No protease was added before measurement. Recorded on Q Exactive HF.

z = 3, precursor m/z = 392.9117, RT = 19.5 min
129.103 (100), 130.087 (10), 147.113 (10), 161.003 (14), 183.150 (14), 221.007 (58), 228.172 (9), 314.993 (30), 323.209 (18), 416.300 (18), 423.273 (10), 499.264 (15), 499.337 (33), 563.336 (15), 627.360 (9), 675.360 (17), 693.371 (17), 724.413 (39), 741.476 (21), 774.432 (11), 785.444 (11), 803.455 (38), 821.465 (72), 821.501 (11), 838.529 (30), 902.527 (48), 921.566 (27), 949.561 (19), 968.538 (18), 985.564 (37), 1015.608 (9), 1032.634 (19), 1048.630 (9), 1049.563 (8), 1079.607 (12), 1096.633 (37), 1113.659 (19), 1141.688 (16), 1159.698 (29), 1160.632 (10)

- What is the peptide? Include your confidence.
  1) KVKPPKTNHK - secure, 99%

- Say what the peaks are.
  [(147.113, "y1"), (499.264, "y4"), (627.360, "y5"), (724.413, "y6"), (821.465, "y7"), (949.561, "y8"), (1048.630, "y9"), (228.172, "b2"), (129.103, "y1-18"), (130.087, "y1-17"), (803.455, "y7-18"), (323.209, "KPP internal"), (675.360, "PPKTNH internal")]